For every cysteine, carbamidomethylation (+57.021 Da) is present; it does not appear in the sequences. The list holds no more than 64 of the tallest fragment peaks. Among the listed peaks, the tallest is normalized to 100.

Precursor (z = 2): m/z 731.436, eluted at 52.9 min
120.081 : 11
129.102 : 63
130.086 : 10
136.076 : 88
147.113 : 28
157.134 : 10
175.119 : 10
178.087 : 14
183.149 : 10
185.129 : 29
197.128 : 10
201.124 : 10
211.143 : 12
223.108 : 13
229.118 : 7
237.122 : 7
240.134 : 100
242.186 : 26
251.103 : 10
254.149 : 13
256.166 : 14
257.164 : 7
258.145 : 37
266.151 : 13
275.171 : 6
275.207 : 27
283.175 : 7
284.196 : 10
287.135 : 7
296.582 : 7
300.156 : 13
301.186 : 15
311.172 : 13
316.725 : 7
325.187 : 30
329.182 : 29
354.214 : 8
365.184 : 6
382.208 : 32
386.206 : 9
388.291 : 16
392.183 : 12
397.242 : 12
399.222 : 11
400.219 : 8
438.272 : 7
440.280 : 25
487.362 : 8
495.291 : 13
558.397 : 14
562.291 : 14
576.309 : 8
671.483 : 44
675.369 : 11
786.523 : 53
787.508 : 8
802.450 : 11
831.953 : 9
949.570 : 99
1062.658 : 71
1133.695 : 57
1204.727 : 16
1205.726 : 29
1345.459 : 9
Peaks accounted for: 147.113 [y_1+ +K], 275.207 [y_2+ +K], 388.291 [y_3+ +L], 487.362 [y_4+ +V], 558.397 [y_5+ +A], 671.483 [y_6+ +L], 949.570 [y_8+ +YD], 1062.658 [y_9+ +L], 1133.695 [y_10+ +A], 1204.727 [y_11+ +A], 258.145 [b_3+ +GSL], 329.182 [b_4+ +A], 400.219 [b_5+ +A], 129.102 [y_1-H2O+], 130.086 [y_1-NH3+], 240.134 [b_3-H2O+], 311.172 [b_4-H2O+], 382.208 [b_5-H2O+], 495.291 [b_6-H2O+], 301.186 [a_4+], 157.134 [internal-LA-CO], 185.129 [internal-LA], 201.124 [internal-SL], 229.118 [internal-DL], 242.186 [internal-LK], 256.166 [internal-LAA], 284.196 [internal-LAV], 300.156 [internal-DLA], 392.183 [internal-LYD], 399.222 [internal-DLAV], 136.076 [immonium Y]
Best candidate: GSLAALYDLAVLKK
Estimated confidence: confident
Modified residues: none; Calculated mass: 1460.8603 Da; Explained intensity: 69%; Bonds covered: 10 of 13; Precursor neutral mass: 1460.857 Da

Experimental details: The sample analysed here came from Homo sapiens. Proteins were digested with trypsin. Peptides were fragmented with HCD.